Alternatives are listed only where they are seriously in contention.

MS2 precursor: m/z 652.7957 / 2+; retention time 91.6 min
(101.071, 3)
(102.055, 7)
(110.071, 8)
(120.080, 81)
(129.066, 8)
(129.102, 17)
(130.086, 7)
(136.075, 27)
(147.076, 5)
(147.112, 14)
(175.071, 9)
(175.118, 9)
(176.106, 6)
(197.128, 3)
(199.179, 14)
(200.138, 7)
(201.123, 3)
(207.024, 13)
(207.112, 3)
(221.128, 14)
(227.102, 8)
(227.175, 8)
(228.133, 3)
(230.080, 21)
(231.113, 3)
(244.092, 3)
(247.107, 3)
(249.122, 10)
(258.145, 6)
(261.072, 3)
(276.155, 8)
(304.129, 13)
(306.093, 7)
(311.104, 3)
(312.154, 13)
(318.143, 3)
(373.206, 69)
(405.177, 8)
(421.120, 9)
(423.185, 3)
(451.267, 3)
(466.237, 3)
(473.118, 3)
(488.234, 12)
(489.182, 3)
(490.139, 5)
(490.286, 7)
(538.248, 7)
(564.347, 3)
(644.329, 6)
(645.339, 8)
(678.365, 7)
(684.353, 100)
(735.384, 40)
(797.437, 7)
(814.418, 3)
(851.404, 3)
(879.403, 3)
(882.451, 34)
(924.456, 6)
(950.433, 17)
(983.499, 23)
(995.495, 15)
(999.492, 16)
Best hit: C[Methylthio]GVDSIPVDPEK, very strong
Error: -1.5 ppm
Explained intensity: 40%
Cleavages seen: 9 of 11
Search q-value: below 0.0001
Protein match: Acetyl-CoA hydrolase (ACH1, P32316)
Position in protein: 213-224
Residues the ladder does not order: C1-G2, P7-V8
Fragment assignments: 147.112 is y1; 276.155 is y2; 373.206 is y3; 488.234 is y4; 684.353 is y6; 797.437 is y7; 999.492 is y9; 207.024 is b2; 306.093 is b3; 421.120 is b4; 129.102 is y1-H2O; 130.086 is y1-NH3; 258.145 is y2-H2O; 490.139 is b5-H2O; 312.154 is internal PVD; 538.248 is internal PVDPE; 102.055 is immonium E

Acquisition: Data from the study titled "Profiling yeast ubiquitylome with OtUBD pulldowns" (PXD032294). Organism: Saccharomyces cerevisiae. Conditions of this sample: material: whole cell lysate, affinity pulldown eluate; medium: YPD; time: mid-exponential phase. Peptides were generated by digestion with trypsin. The instrument used was Q Exactive.